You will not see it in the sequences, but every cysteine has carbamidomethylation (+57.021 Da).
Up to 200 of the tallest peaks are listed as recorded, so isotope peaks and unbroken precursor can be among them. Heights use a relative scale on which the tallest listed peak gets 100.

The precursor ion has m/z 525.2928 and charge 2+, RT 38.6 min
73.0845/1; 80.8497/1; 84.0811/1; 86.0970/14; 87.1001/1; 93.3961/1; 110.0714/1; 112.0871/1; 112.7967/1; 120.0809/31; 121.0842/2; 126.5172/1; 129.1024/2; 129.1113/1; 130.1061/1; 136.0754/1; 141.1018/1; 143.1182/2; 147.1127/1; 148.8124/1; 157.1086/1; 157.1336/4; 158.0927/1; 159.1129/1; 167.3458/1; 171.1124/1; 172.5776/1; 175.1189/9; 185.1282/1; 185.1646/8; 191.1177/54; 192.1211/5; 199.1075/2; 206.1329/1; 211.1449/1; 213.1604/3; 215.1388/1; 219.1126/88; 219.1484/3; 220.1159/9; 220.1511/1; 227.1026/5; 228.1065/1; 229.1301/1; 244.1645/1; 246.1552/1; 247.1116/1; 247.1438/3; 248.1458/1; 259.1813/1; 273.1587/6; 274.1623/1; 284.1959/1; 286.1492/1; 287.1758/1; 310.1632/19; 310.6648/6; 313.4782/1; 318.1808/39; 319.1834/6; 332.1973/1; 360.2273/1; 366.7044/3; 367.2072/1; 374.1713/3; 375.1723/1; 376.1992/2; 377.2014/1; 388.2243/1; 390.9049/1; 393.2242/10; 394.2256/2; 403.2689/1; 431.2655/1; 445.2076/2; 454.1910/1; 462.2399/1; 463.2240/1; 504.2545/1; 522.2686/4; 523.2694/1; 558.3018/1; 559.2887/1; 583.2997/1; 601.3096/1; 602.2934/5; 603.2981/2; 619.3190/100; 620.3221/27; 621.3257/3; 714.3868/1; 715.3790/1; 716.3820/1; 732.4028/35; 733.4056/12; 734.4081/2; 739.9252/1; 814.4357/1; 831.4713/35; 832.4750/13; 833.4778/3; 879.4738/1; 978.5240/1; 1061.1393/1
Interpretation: AFVLPEFAR
How sure: 0.99
Elemental formula: C51H76N12O12
Calculated monoisotopic mass: 1048.5706 Da
Precursor error: +0.5 ppm
Observed mass: 1048.571 Da
Order not fixed by the main ion series: A1-F2
Ion assignments:
ion	m/z
immonium L/I	86.0970
immonium L/I M+1	87.1001
immonium R-NH3	112.0871
immonium F	120.0809
immonium F M+1	121.0842
y(1)-H2O	157.1086
y(1)-NH3	158.0927
y(1)	175.1189
internal-VL-CO	185.1646
a(2)	191.1177
a(2) M+1	192.1211
internal-PE-CO	199.1075
internal-LP	211.1449
internal-VL	213.1604
b(2)	219.1126
internal-FV-CO	219.1484
b(2) M+1	220.1159
internal-FV-CO M+1	220.1511
internal-PE	227.1026
internal-PE M+1	228.1065
y(2)-NH3	229.1301
y(2)	246.1552
internal-FV	247.1438
internal-FV M+1	248.1458
y(5)++	310.1632
y(5)++ M+1	310.6648
b(3)	318.1808
b(3) M+1	319.1834
internal-FVL	360.2273
y(6)++	366.7044
y(6)++ M+1	367.2072
internal-PEF	374.1713
internal-PEF M+1	375.1723
y(3)-NH3	376.1992
y(3)-NH3 M+1	377.2014
y(3)	393.2242
y(3) M+1	394.2256
a(4)	403.2689
b(4)	431.2655
internal-PEFA	445.2076
y(4)-H2O	504.2545
y(4)	522.2686
y(4) M+1	523.2694
y(5)-H2O	601.3096
y(5)-NH3	602.2934
y(5)-NH3 M+1	603.2981
y(5)	619.3190
y(5) M+1	620.3221
y(5) M+2	621.3257
y(6)-H2O	714.3868
y(6)-NH3	715.3790
y(6)-NH3 M+1	716.3820
y(6)	732.4028
y(6) M+1	733.4056
y(6) M+2	734.4081
y(7)	831.4713
y(7) M+1	832.4750
y(7) M+2	833.4778

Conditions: The sample comes from Homo sapiens. Sample details: run type: fraction series; strain: MHCC97H; material: cells; health: hepatocellular carcinoma; method: Q Exactive, data-dependent LC-MS/MS; fraction: fraction 14. Fragment ions were generated by HCD.